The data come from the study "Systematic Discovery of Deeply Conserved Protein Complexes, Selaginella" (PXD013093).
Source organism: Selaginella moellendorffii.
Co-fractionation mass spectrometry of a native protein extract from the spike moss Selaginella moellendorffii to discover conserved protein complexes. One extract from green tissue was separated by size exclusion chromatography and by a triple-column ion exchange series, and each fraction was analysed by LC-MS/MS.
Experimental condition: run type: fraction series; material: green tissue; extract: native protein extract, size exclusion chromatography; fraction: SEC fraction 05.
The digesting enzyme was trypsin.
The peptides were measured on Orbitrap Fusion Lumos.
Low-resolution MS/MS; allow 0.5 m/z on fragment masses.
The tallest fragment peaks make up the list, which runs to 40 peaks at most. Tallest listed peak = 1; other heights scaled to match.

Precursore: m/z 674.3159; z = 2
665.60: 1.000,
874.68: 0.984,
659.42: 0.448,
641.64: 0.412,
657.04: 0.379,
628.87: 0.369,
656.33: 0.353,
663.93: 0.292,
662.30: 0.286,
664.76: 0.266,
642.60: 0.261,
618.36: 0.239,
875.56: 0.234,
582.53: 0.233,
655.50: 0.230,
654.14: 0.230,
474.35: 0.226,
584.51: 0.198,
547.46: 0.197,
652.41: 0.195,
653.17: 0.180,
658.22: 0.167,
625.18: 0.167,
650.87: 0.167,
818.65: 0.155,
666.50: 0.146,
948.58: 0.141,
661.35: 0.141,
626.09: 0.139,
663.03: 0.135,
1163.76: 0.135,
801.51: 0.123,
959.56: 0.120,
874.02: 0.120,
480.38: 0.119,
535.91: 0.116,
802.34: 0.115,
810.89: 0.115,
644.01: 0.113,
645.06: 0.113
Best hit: IASSDPTEM(ox)PQR [good]
Molecular formula: C54H90N16O22S
Monoisotopic mass: 1346.6136 Da
Error: +2.7 ppm
Share of listed intensity explained: 38%
Cleavages seen: 4 of 11
Protein's organism: Selaginella moellendorffii
Observed mass: 1346.617 Da
Fragment ions:
ion	m/z
y4	547.46
y7	874.68
y10	1163.76
y10 2+	582.53
b5	474.35
b8	801.51
b9	948.58
y5-NH3	659.42
p-H2O 2+	665.60
y7 iso1	875.56